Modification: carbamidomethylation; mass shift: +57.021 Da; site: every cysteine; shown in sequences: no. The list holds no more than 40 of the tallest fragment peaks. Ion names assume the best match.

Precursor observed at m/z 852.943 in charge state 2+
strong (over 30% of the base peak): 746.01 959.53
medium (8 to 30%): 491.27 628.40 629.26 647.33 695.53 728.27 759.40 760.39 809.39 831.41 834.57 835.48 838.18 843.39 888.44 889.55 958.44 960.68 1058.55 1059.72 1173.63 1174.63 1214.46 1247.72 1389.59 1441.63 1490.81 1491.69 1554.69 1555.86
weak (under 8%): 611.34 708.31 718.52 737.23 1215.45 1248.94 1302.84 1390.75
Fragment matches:
  491.27 y4
  611.34 y5-NH3
  628.40 y5
  647.33 b6
  695.53 y12++
  728.27 b7-H2O
  746.01 y13++
  759.40 y6
  760.39 y6 isotope
  888.44 y7
  889.55 y7 isotope
  959.53 y8
  960.68 y8 isotope
  1058.55 y9
  1059.72 y9 isotope
  1173.63 y10
  1174.63 y10 isotope
  1214.46 b11
  1215.45 b11 isotope
  1389.59 y12
  1390.75 y12 isotope
  1441.63 b13
  1490.81 y13
  1491.69 y13 isotope
  1554.69 b14
  1555.86 b14 isotope
What it could be: {"TITSEDVAEMHNILK[Label:2H(4)]": "high, 99%"}
Modified residues: a SILAC label on K15
Formula: C72H117[2H]4N19O26S
Calculated monoisotopic mass: 1703.8702 Da
Bond coverage: 11 of 14
Protein match: Phosphatidylinositol 5-phosphate 4-kinase type-2 alpha (PIP4K2A, P48426)
Protein positions: 146-160
Neutral mass: 1703.871 Da

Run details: Material from Homo sapiens was analysed. The sample: strain: Flp-In T-REx 293; material: cells; time: 3 h induction. The digest was prepared with trypsin. Instrument = LTQ Orbitrap Elite. MS2 resolution: low (0.5 m/z tolerance).